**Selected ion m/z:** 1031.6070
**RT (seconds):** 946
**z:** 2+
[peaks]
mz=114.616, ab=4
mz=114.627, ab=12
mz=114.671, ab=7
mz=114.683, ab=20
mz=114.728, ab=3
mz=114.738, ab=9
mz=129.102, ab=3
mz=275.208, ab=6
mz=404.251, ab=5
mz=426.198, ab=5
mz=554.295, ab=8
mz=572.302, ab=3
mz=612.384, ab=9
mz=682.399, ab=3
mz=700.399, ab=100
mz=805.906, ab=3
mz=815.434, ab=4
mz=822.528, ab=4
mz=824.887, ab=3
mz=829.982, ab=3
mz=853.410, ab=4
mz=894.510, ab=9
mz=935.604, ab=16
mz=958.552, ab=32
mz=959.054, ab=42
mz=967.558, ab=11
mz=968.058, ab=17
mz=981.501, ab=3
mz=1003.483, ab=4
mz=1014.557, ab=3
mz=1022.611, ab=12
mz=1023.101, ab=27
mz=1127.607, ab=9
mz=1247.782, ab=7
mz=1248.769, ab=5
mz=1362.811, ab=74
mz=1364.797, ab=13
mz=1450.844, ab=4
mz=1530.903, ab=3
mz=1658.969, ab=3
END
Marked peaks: 275.208 [y2]; 404.251 [y3]; 700.399 [y6]; 815.434 [y7]; 1127.607 [y10]; 1450.844 [y13]; 612.384 [b6]; 822.528 [b8]; 935.604 [b9]; 1247.782 [b12]; 1362.811 [b13]; 1530.903 [b15]; 1658.969 [b16]; 829.982 [b16(2+)]; 894.510 [b17(2+)]; 958.552 [b18(2+)]; 129.102 [y1-H2O]; 1022.611 [prec-H2O(2+)]; 1023.101 [prec-NH3(2+)]; 426.198 [PAQE internal]; 554.295 [PAQEK internal]; 959.054 [b18(2+) iso1]
Top hit: LAAVTRPLLPSKDPAQEKK, 0.99
Formula: C92H160N26O27 | Monoisotopic mass: 2061.1946 Da | Explained intensity: 76% | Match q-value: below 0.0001 | From protein: Uncharacterized protein (Amuc_0464, B2UNJ0) | Order not shown by the fragments: L1-R6, P7-L8, P10-K12, P14-A15

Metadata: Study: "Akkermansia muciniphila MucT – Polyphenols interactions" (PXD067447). The sample comes from Akkermansia muciniphila ATCC BAA-835. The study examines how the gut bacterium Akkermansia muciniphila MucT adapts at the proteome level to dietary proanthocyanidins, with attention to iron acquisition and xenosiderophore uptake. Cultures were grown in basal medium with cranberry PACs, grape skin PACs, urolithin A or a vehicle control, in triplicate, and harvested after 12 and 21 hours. Sample details: strain: MucT (ATCC BAA-835); material: cells; medium: basal medium; treatment: vehicle control; time: 21 h. Proteins were subjected to digestion with trypsin. Instrument used: Orbitrap Exploris 480. Fragmentation used: HCD.